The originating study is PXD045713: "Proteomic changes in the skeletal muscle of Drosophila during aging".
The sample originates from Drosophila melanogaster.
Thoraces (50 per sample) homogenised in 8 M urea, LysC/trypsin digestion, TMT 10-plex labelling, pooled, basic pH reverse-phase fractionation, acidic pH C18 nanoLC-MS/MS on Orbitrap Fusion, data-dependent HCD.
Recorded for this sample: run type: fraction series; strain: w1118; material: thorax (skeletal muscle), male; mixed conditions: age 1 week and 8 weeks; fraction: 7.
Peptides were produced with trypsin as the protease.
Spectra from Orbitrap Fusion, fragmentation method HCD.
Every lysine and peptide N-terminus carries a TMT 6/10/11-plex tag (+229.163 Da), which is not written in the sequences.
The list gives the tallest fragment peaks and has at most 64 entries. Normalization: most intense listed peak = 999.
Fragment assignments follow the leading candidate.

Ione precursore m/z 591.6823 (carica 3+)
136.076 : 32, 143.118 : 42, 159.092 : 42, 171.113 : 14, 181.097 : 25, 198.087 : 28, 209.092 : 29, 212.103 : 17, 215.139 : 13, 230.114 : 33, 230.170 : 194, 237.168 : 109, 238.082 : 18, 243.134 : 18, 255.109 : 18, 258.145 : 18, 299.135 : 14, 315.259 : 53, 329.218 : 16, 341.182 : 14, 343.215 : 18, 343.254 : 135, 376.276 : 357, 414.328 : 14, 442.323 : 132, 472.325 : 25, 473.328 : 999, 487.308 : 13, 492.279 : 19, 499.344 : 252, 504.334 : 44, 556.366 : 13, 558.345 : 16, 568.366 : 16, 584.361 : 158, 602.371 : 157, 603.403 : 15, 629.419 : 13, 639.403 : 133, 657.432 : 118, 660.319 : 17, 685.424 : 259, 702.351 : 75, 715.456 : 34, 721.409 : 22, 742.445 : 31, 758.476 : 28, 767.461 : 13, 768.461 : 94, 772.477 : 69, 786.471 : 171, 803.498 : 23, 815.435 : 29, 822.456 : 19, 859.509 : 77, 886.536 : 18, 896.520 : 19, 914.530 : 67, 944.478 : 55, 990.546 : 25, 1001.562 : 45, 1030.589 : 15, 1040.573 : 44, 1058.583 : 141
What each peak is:
376.276	y1 +K
473.328	y2 +P
237.168	y2²⁺
602.371	y3 +E
715.456	y4 +I
772.477	y5 +G
859.509	y6 +S
343.254	b1 +I
442.323	b2 +V
499.344	b3 +G
685.424	b4 +W
786.471	b5 +T
914.530	b6 +Q
1001.562	b7 +S
1058.583	b8 +G
584.361	y3-H2O
768.461	b5-H2O
896.520	b6-H2O
1040.573	b8-H2O
315.259	a1
414.328	a2
657.432	a4
758.476	a5
886.536	a6
1030.589	a8
143.118	internal GI-CO
171.113	internal GI
212.103	internal TQ-H2O
215.139	internal IE-CO
230.114	internal TQ
243.134	internal IE
258.145	internal SGI
159.092	Imm-W
230.170	cleaved tag
Sequence: IVGWTQSGIEPK
Match probability: 99%
Not ruled out: nothing close
Modifications: only the fixed ones | Formula: C76[13C]8H135N17[15N]2O22 | Explained intensity: 83% | Bond coverage: 11 of 11 | Observed mass: 1772.025 Da | Order not fixed by the main ion series: none